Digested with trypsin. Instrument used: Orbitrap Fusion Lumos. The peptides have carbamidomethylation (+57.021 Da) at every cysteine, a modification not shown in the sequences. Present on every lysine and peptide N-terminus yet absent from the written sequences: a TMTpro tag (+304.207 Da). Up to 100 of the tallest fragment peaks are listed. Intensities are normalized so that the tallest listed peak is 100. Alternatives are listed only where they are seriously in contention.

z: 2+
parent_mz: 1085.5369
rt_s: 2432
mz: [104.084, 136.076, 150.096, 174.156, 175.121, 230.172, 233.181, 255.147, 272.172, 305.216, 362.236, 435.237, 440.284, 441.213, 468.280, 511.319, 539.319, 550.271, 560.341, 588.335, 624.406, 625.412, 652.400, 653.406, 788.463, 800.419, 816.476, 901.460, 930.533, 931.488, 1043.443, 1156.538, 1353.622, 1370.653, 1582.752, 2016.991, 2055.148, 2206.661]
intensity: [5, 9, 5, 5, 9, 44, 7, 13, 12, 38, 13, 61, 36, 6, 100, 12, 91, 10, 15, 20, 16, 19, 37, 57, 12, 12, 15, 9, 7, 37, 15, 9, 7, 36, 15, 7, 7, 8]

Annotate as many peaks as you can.
175.121 [y1 +R]; 272.172 [y2 +P]; 435.237 [y3 +Y]; 550.271 [y4 +D]; 1043.443 [y9]; 1156.538 [y10 +I]; 1370.653 [y12 +TI]; 1582.752 [y14 +PD]; 362.236 [b1 +G]; 588.335 [b3 +PE]; 800.419 [b5 +PD]; 901.460 [b6 +T]; 255.147 [y2-NH3]; 1353.622 [y12-NH3]; 560.341 [a3]; 136.076 [immonium Y]; 305.216 [intact tag]

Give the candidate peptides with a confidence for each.
#1 GPEPDTIIGYSGEDYPR: very strong

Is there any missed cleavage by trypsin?
Zero.

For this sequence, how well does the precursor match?
Against the calculated m/z of 1085.5348, the error is +1.9 ppm.

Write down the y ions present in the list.
y1, y2, y3, y4, y9, y10, y12 and y14.

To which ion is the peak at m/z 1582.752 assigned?
At m/z 1582.752: y14, corresponding to the last 14 residues (PDTIIGYSGEDYPR), charge 1+.